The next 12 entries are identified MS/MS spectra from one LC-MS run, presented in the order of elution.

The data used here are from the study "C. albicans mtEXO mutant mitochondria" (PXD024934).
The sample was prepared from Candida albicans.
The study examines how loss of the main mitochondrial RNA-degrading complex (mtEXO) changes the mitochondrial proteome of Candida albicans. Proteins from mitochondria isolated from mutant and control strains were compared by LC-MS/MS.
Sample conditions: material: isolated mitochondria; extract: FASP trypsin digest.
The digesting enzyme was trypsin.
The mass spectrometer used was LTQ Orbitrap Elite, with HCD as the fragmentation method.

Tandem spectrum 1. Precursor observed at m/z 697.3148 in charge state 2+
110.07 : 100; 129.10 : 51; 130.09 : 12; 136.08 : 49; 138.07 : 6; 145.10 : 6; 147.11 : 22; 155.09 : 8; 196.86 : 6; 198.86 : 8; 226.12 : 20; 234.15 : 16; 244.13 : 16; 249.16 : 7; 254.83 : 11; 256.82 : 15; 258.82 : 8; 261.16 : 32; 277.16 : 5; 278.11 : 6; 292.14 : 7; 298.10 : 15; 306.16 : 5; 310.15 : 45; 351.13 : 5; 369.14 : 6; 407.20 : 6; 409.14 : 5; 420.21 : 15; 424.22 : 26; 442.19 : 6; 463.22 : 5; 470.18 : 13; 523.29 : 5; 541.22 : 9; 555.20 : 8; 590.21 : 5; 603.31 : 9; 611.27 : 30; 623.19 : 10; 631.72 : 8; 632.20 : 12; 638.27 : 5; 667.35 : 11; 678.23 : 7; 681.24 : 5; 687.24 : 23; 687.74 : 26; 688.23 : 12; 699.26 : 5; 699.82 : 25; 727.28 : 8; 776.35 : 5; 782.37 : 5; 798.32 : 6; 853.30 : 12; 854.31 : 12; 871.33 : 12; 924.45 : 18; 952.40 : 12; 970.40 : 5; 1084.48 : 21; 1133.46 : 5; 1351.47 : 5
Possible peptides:
- TAHC[+57.0215]AADGSVYNK [confident, 99%]
Elemental formula: C57H88N18O21S | Mass error: +4.2 ppm | Matched intensity: 60%
Ion assignments: 147.11: y1, 261.16: y2, 424.22: y3, 523.29: y4, 667.35: y6, 782.37: y7, 924.45: y9, 1084.48: y10, 611.27: y11²⁺, 310.15: b3, 470.18: b4, 541.22: b5, 727.28: b7, 970.40: b10, 129.10: y1-H2O, 130.09: y1-NH3, 244.13: y2-NH3, 407.20: y3-NH3, 292.14: b3-H2O, 952.40: b10-H2O, 145.10: a2, 442.19: a4, 278.11: internal YN, 298.10: internal HC[+57.0215], 369.14: internal AHC[+57.0215], 110.07: imm(H), 136.08: imm(Y)

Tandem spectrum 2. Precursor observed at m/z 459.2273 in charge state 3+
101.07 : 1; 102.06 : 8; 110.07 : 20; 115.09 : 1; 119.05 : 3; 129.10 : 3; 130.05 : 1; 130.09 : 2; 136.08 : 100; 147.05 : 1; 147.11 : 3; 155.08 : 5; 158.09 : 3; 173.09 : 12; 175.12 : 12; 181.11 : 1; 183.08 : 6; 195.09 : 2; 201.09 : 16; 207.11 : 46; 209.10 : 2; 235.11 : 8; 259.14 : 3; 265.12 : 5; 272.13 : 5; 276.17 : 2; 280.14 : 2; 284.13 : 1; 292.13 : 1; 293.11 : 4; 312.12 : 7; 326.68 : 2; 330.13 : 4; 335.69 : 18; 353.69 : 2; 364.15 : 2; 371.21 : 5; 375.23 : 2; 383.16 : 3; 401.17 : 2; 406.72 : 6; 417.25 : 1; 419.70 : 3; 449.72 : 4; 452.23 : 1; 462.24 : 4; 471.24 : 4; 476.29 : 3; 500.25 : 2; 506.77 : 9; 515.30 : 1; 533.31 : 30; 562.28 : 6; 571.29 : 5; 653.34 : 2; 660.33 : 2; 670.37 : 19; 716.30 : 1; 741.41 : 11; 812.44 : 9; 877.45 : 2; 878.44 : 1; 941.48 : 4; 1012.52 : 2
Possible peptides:
- AYEAEAAHGTVTR [confident, 99%]
Elemental formula: C58H90N18O21 | Mass error: +5.3 ppm | Matched intensity: 90%
Ion assignments: 175.12: y1, 276.17: y2, 375.23: y3, 476.29: y4, 533.31: y5, 670.37: y6, 335.69: y6²⁺, 741.41: y7, 371.21: y7²⁺, 812.44: y8, 406.72: y8²⁺, 941.48: y9, 471.24: y9²⁺, 1012.52: y10, 506.77: y10²⁺, 571.29: y11²⁺, 235.11: b2, 364.15: b3, 158.09: y1-NH3, 259.14: y2-NH3, 515.30: y5-H2O, 653.34: y6-NH3, 326.68: y6-H2O²⁺, 462.24: y9-H2O²⁺, 562.28: y11-H2O²⁺, 207.11: a2, 173.09: internal EA-CO, 181.11: internal AH-CO, 183.08: internal EA-H2O, 195.09: internal HG, 201.09: internal EA, 209.10: internal AH, 265.12: internal YE-CO, 272.13: internal AEA, 280.14: internal AAH, 293.11: internal YE, 312.12: internal EAE-H2O, 330.13: internal EAE, 401.17: internal EAEA, 102.06: imm(E), 110.07: imm(H), 136.08: imm(Y)

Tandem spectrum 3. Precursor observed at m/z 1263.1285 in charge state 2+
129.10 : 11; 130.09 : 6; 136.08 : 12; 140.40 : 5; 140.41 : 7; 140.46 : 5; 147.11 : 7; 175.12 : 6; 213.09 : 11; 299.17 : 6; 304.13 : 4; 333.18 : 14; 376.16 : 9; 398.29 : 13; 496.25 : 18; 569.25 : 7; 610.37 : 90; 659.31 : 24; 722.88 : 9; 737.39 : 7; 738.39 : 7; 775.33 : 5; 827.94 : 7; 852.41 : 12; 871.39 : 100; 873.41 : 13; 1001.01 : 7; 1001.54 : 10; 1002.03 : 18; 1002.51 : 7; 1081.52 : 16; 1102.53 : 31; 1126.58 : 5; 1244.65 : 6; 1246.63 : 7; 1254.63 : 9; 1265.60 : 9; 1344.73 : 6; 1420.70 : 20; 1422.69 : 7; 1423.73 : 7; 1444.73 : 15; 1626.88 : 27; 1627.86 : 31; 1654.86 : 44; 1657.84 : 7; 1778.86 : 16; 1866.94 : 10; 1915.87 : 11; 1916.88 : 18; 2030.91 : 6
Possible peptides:
- IKRPDPSSQSFSNPIPDYYGEK [fairly confident, 90%]
Elemental formula: C113H169N29O37 | Mass error: +7.5 ppm | Matched intensity: 62%
Ion assignments: 147.11: y1, 333.18: y3, 496.25: y4, 659.31: y5, 871.39: y7, 1081.52: y9, 1915.87: y17, 2030.91: y18, 398.29: b3, 610.37: b5, 1444.73: b13, 1654.86: b15, 827.94: b15²⁺, 1866.94: b17, 129.10: y1-H2O, 130.09: y1-NH3, 1626.88: a15, 1254.63: parent-NH3²⁺, 213.09: internal PD, 376.16: internal PDY, 136.08: imm(Y), 1916.88: y17 iso1

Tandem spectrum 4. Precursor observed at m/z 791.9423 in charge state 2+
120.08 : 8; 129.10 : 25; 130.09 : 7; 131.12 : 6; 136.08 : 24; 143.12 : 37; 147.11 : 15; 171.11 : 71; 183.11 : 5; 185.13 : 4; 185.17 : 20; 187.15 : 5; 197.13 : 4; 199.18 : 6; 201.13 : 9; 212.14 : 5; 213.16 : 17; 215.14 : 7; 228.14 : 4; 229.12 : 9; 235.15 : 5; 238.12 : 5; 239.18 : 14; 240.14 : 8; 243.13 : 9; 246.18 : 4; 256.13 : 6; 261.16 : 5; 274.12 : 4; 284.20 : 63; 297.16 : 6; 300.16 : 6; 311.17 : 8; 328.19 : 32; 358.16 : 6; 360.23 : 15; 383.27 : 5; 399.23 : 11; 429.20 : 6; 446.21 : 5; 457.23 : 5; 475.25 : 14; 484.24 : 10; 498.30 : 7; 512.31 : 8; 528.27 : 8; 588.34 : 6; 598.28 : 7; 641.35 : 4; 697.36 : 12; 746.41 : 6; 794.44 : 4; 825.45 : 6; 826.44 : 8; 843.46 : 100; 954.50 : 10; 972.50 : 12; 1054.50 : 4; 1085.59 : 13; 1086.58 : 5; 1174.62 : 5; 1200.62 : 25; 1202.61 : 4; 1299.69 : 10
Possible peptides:
- AVLVDLEPGTIDNVK [confident, 99%]
Elemental formula: C70H119N17O24 | Mass error: +5.5 ppm | Matched intensity: 76%
Ion assignments: 147.11: y1, 246.18: y2, 360.23: y3, 475.25: y4, 588.34: y5, 746.41: y7, 843.46: y8, 972.50: y9, 1085.59: y10, 1200.62: y11, 1299.69: y12, 171.11: b2, 284.20: b3, 383.27: b4, 498.30: b5, 129.10: y1-H2O, 130.09: y1-NH3, 825.45: y8-H2O, 826.44: y8-NH3, 954.50: y9-H2O, 143.12: a2, 185.17: internal VL-CO, 187.15: internal TI-CO, 197.13: internal TI-H2O, 201.13: internal DL-CO, 213.16: internal VL, 215.14: internal TI, 229.12: internal DL, 238.12: internal PGT-H2O, 243.13: internal LE, 256.13: internal PGT, 328.19: internal LVD, 358.16: internal DLE, 457.23: internal VDLE, 484.24: internal PGTID, 598.28: internal PGTIDN

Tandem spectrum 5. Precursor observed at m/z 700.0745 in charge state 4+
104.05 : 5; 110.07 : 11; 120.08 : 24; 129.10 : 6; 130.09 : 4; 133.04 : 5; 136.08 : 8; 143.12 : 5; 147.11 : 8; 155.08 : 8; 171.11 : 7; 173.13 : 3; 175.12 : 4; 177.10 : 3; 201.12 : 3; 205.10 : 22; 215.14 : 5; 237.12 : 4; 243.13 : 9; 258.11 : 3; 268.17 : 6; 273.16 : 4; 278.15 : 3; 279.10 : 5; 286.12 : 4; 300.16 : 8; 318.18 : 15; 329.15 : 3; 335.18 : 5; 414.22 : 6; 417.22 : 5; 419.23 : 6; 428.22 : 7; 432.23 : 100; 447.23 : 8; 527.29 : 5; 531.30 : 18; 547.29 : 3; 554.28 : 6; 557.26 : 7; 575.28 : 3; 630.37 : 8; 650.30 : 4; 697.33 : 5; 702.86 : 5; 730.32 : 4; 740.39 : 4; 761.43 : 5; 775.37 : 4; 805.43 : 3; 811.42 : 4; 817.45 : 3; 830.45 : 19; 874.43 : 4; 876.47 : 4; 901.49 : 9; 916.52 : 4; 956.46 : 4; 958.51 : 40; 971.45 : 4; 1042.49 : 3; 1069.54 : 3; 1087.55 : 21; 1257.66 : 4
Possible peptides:
- SADGNDEVVPGLLAC[+57.0215]GEAAC[+57.0215]ASVHGANR [fairly confident, 90%]
Elemental formula: C112H181N37O43S2 | Mass error: +4.8 ppm | Matched intensity: 11%
Ion assignments: 175.12: y1, 417.22: y4, 554.28: y5, 740.39: y7, 811.42: y8, 971.45: y9, 1042.49: y10, 557.26: y11²⁺, 650.30: y13²⁺, 730.32: y14²⁺, 110.07: imm(H), 133.04: imm(C(cam))

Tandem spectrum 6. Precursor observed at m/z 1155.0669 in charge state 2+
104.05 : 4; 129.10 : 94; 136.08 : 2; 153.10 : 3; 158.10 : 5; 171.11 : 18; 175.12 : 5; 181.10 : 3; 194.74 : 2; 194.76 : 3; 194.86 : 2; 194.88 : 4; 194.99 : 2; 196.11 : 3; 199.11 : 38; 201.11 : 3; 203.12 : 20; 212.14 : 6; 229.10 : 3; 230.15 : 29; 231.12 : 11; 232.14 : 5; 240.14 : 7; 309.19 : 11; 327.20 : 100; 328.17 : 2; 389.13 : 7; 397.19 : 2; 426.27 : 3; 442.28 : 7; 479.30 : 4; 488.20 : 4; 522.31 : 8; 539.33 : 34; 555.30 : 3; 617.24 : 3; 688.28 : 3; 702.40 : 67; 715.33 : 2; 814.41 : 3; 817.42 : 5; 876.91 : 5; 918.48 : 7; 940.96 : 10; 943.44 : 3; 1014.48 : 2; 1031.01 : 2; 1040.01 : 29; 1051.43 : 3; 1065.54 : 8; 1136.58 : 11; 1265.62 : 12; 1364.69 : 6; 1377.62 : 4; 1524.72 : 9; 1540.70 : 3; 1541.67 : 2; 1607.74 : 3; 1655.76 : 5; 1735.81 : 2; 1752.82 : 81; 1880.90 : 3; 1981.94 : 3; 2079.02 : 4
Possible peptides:
- MVPTKPMC[+57.0215]VEAFTDYPPLGR [confident, 99%]
Elemental formula: C103H161N25O29S3 | Mass error: +6.0 ppm | Matched intensity: 79%
Ion assignments: 175.12: y1, 232.14: y2, 442.28: y4, 539.33: y5, 702.40: y6, 817.42: y7, 918.48: y8, 1065.54: y9, 1136.58: y10, 1265.62: y11, 1364.69: y12, 1524.72: y13, 1655.76: y14, 1752.82: y15, 876.91: y15²⁺, 1880.90: y16, 940.96: y16²⁺, 2079.02: y18, 1040.01: y18²⁺, 231.12: b2, 328.17: b3, 1607.74: b14, 522.31: y5-NH3, 1031.01: y18-H2O²⁺, 203.12: a2, 171.11: internal LG, 181.10: internal PT-H2O, 199.11: internal PT, 201.11: internal PM-CO, 212.14: internal TK-H2O, 229.10: internal PM, 230.15: internal TK, 309.19: internal PTK-H2O, 327.20: internal PTK, 389.13: internal PMC[+57.0215], 426.27: internal VPTK, 488.20: internal PMC[+57.0215]V, 555.30: internal PTKPM, 688.28: internal PMC[+57.0215]VEA, 715.33: internal PTKPMC[+57.0215], 104.05: imm(M), 136.08: imm(Y)

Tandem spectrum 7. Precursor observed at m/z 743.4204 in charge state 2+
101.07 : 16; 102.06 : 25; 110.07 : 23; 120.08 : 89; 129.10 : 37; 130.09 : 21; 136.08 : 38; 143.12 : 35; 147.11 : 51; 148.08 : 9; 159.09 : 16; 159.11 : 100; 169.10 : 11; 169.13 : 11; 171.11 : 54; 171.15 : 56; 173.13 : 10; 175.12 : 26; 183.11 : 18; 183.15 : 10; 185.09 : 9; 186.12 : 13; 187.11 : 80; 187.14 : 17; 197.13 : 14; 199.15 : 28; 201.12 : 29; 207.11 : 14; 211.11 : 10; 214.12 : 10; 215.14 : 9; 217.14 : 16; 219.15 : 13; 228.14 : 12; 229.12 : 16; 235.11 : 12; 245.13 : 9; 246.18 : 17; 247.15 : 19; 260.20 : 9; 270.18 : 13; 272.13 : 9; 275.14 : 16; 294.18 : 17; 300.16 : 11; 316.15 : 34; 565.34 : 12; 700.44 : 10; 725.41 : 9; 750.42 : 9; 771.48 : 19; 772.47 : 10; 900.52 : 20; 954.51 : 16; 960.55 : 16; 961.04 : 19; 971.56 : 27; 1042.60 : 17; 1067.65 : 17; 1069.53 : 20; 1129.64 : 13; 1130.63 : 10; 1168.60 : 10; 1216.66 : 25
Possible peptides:
- AVVSSAAEAAEVLLR [confident, 99%]
Elemental formula: C64H112N18O22 | Mass error: +4.3 ppm | Matched intensity: 19%
Ion assignments: 175.12: y1, 700.44: y6, 771.48: y7, 900.52: y8, 971.56: y9, 1042.60: y10, 1216.66: y12, 171.11: b2, 270.18: b3, 143.12: a2, 102.06: imm(E)
Another precursor seems to contribute: SVEVDGFNASALFK (2+), giving 147.11: y1, 187.11: b2, 294.18: y2, 316.15: b3, 565.34: y5, 750.42: y7, 954.51: y9

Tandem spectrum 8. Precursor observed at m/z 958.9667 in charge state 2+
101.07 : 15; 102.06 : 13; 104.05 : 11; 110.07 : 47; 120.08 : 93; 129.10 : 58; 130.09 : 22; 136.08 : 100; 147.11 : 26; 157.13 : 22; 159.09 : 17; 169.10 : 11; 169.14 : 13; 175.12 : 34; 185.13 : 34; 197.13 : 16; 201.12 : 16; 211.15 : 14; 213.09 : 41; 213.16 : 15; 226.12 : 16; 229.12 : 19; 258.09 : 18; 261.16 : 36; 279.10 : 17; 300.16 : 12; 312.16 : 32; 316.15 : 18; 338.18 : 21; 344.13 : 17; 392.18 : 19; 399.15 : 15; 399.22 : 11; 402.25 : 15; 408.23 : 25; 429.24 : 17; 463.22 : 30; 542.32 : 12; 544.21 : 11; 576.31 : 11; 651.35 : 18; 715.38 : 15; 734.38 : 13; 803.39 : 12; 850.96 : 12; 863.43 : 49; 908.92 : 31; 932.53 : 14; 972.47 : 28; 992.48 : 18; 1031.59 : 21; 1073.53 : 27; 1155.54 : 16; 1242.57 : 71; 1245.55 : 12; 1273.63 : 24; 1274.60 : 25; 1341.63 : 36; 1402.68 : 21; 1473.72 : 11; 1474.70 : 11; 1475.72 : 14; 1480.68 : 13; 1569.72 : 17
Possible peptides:
- ALYDLVSYEPDELSFR [fairly confident, 90%]
Elemental formula: C88H129N19O29 | Mass error: -0.8 ppm | Matched intensity: 38%
Ion assignments: 175.12: y1, 651.35: y5, 863.43: y7, 992.48: y8, 1155.54: y9, 1242.57: y10, 1341.63: y11, 1569.72: y13, 185.13: b2, 463.22: b4, 576.31: b5, 157.13: a2, 392.18: internal LYD, 102.06: imm(E), 120.08: imm(F), 136.08: imm(Y)

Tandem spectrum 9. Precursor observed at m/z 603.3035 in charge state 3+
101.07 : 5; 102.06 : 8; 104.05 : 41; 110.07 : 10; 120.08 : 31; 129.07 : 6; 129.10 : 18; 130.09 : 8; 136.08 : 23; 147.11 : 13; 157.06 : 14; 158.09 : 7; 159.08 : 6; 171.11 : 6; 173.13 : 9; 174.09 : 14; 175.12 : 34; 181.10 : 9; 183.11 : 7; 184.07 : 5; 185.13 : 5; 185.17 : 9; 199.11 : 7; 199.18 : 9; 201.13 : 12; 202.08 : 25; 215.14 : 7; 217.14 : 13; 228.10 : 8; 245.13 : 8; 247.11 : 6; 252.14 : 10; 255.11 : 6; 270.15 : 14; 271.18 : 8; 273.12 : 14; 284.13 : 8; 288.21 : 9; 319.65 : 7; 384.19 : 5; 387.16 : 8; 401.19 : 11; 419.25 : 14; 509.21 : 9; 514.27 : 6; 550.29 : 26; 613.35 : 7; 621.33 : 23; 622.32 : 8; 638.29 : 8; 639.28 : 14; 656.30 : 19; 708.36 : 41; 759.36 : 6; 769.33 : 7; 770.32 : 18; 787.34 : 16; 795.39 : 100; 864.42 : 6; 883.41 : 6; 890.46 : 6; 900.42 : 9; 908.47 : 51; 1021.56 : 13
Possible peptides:
- NSANPTAMILSSAMMLR [confident, 99%]
Elemental formula: C74H130N22O24S3 | Mass error: +5.3 ppm | Matched intensity: 72%
Ion assignments: 175.12: y1, 288.21: y2, 419.25: y3, 550.29: y4, 708.36: y6, 795.39: y7, 908.47: y8, 1021.56: y9, 202.08: b2, 273.12: b3, 387.16: b4, 656.30: b7, 787.34: b8, 900.42: b9, 158.09: y1-NH3, 271.18: y2-NH3, 890.46: y8-H2O, 184.07: b2-H2O, 255.11: b3-H2O, 638.29: b7-H2O, 639.28: b7-NH3, 769.33: b8-H2O, 770.32: b8-NH3, 883.41: b9-NH3, 174.09: a2, 159.08: internal SA, 171.11: internal PT-CO, 173.13: internal LS-CO, 181.10: internal PT-H2O, 183.11: internal LS-H2O, 199.11: internal PT, 201.13: internal LS, 217.14: internal MI-CO, 245.13: internal MI, 252.14: internal PTA-H2O, 270.15: internal PTA, 384.19: internal ANPT, 401.19: internal PTAM, 514.27: internal PTAMI, 104.05: imm(M)

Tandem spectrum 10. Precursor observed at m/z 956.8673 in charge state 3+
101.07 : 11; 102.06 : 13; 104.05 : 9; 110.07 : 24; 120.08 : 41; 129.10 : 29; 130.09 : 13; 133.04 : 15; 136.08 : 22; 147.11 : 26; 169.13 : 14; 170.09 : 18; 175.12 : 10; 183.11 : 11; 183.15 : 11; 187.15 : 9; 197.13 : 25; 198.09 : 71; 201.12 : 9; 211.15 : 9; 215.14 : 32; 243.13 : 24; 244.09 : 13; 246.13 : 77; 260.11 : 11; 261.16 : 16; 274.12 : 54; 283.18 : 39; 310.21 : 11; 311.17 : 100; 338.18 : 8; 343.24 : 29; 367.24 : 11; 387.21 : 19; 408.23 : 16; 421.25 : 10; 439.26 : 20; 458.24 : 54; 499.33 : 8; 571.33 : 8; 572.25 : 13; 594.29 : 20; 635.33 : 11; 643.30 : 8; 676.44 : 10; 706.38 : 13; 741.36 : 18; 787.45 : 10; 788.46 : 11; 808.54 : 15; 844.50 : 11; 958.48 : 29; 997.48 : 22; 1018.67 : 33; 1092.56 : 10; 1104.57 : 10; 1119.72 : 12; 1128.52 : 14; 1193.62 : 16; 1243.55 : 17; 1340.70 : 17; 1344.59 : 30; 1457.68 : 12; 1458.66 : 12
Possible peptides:
- C[+57.0215]IIAGAGGAAHLPGMVAAMTPLPVIGVPVK [fairly confident, 90%]
Elemental formula: C129H218N34O33S3 | Mass error: +7.4 ppm | Matched intensity: 34%
Ion assignments: 147.11: y1, 343.24: y3, 499.33: y5, 808.54: y8, 1018.67: y10, 1119.72: y11, 274.12: b2, 387.21: b3, 458.24: b4, 1092.56: b12, 129.10: y1-H2O, 130.09: y1-NH3, 133.04: a1, 246.13: a2, 310.21: internal LPV, 367.24: internal PVIG, 104.05: imm(M), 110.07: imm(H)

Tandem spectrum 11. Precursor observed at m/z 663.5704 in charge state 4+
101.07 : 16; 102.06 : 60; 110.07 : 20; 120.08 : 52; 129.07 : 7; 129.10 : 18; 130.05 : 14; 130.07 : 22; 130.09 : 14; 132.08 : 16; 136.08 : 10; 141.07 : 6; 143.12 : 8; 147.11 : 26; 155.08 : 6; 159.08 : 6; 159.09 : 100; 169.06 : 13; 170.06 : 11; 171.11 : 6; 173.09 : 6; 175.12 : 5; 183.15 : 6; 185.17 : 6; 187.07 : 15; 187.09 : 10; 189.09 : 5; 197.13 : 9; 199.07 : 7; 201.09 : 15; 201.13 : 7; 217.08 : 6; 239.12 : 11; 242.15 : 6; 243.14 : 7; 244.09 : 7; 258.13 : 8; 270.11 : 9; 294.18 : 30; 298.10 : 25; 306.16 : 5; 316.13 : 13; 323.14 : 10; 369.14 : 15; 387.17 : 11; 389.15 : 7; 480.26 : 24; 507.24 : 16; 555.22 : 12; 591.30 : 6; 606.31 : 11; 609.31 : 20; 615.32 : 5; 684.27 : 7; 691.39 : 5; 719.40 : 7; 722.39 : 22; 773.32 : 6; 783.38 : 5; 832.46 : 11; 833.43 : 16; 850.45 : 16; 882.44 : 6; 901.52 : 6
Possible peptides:
- EGEAWEAVLTHTFNSEQLEWFK [fairly confident, 90%]
Elemental formula: C122H171N29O38 | Mass error: +7.0 ppm | Matched intensity: 72%
Ion assignments: 147.11: y1, 294.18: y2, 480.26: y3, 609.31: y4, 722.39: y5, 850.45: y6, 783.38: y12²⁺, 187.07: b2, 773.32: b7, 129.10: y1-H2O, 130.09: y1-NH3, 591.30: y4-H2O, 833.43: y6-NH3, 169.06: b2-H2O, 298.10: b3-H2O, 369.14: b4-H2O, 555.22: b5-H2O, 684.27: b6-H2O, 102.06: a1, 159.08: a2, 143.12: internal AV-CO, 171.11: internal AV, 173.09: internal EA-CO, 189.09: internal SE-CO, 199.07: internal SE-H2O, 201.09: internal EA, 217.08: internal SE, 239.12: internal TH, 242.15: internal QL, 243.14: internal LE, 258.13: internal AW, 387.17: internal EAW, 101.07: imm(Q), 110.07: imm(H), 120.08: imm(F), 159.09: imm(W)

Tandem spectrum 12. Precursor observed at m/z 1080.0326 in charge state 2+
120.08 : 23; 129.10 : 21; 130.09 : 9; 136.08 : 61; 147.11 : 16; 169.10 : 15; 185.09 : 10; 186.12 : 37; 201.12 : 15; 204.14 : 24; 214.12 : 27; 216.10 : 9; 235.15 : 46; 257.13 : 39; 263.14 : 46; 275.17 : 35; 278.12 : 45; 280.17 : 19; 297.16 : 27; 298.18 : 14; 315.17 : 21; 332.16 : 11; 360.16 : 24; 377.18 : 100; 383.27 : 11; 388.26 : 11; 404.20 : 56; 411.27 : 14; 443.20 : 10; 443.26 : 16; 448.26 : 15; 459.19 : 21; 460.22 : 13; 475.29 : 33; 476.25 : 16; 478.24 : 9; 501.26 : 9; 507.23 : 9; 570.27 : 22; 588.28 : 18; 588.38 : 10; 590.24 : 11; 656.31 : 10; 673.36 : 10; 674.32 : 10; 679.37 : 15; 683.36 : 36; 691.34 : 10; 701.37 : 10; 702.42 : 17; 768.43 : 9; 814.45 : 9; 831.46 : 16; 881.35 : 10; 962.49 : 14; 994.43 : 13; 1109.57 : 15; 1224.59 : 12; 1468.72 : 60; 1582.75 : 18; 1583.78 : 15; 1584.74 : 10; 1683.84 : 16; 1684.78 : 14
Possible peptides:
- VYNVTNPFDFMENISLAGK [confident, 99%]
Elemental formula: C98H147N23O30S | Mass error: +4.7 ppm | Matched intensity: 60%
Ion assignments: 147.11: y1, 204.14: y2, 275.17: y3, 388.26: y4, 475.29: y5, 588.38: y6, 702.42: y7, 831.46: y8, 1109.57: y10, 1468.72: y13, 263.14: b2, 377.18: b3, 691.34: b6, 1684.78: b14, 129.10: y1-H2O, 130.09: y1-NH3, 186.12: y2-H2O, 360.16: b3-NH3, 674.32: b6-NH3, 235.15: a2, 201.12: internal VT, 214.12: internal NV, 216.10: internal TN, 278.12: internal YN, 297.16: internal NVT-H2O, 315.17: internal NVT, 460.22: internal TNPF, 478.24: internal YNVT, 507.23: internal PFDF, 120.08: imm(F), 136.08: imm(Y)